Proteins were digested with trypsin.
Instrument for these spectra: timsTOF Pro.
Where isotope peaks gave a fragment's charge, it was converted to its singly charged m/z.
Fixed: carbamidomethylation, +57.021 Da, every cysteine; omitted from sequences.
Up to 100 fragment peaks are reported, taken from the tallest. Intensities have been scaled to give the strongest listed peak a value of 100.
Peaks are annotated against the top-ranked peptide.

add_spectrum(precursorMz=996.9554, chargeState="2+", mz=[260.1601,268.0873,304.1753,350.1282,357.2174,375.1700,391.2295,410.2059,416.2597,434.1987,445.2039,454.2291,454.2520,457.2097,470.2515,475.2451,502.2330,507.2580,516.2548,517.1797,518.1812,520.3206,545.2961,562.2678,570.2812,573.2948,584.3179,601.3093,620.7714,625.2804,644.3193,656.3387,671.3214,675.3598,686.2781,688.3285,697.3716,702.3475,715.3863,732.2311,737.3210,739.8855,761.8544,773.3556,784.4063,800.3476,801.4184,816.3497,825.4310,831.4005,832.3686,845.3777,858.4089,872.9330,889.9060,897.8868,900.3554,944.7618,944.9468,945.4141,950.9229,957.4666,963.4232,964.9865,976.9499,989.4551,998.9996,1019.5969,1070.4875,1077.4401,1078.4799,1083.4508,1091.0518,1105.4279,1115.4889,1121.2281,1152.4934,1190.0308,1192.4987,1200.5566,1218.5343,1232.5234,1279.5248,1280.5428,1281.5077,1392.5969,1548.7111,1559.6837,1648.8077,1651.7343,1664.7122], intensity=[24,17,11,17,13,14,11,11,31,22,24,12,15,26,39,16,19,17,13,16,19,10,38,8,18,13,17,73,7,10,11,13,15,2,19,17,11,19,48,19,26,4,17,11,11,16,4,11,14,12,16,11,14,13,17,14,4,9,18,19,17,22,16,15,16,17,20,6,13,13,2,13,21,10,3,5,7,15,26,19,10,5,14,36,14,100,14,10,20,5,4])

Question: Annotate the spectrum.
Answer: 416.2597 [y3 +LQR], 545.2961 [y4 +E], 1192.4987 [y9], 1279.5248 [y10 +S], 1392.5969 [y11 +I], 1548.7111 [y13 +GV], 832.3686 [y14^2 +D], 897.8868 [y15^2 +M], 445.2039 [b4], 502.2330 [b5 +G], 601.3093 [b6 +V], 801.4184 [b8 +IS], 656.3387 [y5-NH3], 945.4141 [y7-NH3], 737.3210 [y12-H2O^2]

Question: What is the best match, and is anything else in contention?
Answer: VVMDGVISDDECQELQR - 0.99

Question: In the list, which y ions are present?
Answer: y3, y4, y9, y10, y11, y13, y14 and y15.

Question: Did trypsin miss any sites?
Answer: None were missed.

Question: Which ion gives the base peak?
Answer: m/z 1392.5969 is identified as y11, representing the last 11 residues (ISDDECQELQR), charge 1+.